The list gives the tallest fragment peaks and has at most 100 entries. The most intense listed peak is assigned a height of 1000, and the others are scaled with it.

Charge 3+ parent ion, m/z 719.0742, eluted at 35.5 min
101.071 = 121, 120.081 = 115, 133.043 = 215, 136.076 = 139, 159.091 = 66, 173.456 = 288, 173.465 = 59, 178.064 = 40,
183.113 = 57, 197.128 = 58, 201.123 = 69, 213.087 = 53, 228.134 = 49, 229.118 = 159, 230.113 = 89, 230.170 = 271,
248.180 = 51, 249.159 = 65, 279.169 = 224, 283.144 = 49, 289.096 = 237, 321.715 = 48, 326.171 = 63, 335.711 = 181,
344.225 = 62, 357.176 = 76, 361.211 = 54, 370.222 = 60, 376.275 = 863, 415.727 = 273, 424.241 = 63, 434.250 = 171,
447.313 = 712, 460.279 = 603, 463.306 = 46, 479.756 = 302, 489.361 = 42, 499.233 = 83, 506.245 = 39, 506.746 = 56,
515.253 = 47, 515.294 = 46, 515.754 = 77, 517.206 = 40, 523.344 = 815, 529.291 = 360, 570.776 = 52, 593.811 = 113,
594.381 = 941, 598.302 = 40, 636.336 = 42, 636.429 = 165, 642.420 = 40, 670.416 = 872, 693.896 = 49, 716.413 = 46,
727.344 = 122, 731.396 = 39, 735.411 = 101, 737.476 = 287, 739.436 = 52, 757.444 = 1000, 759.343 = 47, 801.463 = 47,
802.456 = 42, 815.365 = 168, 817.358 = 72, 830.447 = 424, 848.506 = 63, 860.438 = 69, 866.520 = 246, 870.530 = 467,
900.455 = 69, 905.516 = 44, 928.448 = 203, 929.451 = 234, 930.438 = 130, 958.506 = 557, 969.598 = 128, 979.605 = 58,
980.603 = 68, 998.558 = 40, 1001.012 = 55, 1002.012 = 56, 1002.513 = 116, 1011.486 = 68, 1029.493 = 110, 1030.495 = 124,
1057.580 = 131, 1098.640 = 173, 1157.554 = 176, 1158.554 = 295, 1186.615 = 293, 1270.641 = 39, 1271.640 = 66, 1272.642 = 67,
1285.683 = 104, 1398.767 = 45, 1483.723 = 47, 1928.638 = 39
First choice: [TMT6plex]-MVPLC[Carbamidomethyl]QVEVLYFAK[TMT6plex] (prob. 99%)
PTMs: a TMT 6/10/11-plex tag on the N-terminus, carbamidomethylation on C5 and a TMT 6/10/11-plex tag on K14 | Formula: C95[13C]8H165N19[15N]2O24S2 | Calculated mass: 2154.1987 Da | Mass error: +1.0 ppm | Explained intensity: 55% | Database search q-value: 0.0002 | Taxon: Homo sapiens | Precursor neutral mass: 2154.201 Da
Peaks accounted for: imm(Q) = 101.071, imm(F) = 120.081, imm(C(cam)) = 133.043, imm(Y) = 136.076, internal-VP = 197.128, internal-VE-CO = 201.123, internal-QV = 228.134, internal-VE = 229.118, tag ion = 230.170, internal-C[Carbamidomethyl]Q = 289.096, internal-QVE = 357.176, b(1) = 361.211, y(1) = 376.275, y(2) = 447.313, b(2) = 460.279, internal-PLC[Carbamidomethyl]Q = 499.233, internal-C[Carbamidomethyl]QVE = 517.206, y(3) = 594.381, internal-PLC[Carbamidomethyl]QV = 598.302, a(4) = 642.420, b(4) = 670.416, internal-PLC[Carbamidomethyl]QVE = 727.344, y(4)-H2O = 739.436, y(4) = 757.444, a(5) = 802.456, b(5) = 830.447, y(5) = 870.530, b(6) = 958.506, y(6) = 969.598, b(7) = 1057.580, y(7) = 1098.640, b(8) = 1186.615, b(9) = 1285.683, b(10) = 1398.767

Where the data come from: The biological material was derived from Homo sapiens. Proteolysis: trypsin. The spectra come from Orbitrap Fusion, and fragmentation was by HCD.